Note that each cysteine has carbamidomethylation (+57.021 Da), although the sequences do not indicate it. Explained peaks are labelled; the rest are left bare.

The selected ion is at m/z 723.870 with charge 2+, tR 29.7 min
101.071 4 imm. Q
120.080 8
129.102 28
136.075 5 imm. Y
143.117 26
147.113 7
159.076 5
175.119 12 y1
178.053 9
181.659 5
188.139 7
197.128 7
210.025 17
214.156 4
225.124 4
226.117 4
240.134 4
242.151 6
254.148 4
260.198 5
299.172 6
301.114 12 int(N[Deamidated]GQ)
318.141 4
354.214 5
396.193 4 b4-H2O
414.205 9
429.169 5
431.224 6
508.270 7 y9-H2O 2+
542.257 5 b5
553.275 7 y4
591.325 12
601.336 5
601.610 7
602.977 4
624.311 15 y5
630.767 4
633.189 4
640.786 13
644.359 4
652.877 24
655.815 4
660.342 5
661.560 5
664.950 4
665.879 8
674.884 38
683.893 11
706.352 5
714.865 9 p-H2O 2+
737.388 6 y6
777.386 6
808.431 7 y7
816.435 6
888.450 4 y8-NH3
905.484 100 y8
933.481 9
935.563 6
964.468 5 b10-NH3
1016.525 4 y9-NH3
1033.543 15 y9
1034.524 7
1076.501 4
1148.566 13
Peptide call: LN[Deamidated]GQQPALASQYR (98%)
Formula: C62H99N19O21
Bonds covered: 7 of 12
Protein: Protein PRRC2C (Prrc2c, Q3TLH4)
Order not fixed by the main ion series: L1-Q4, S10-Y12

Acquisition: Source species: Mus musculus. Sample details: material: keratinocytes; genotype: Cre-inducible TurboID-MAP3K1 transgenic. Digestion was done with trypsin. The spectra come from Orbitrap Eclipse, and fragmentation was by HCD.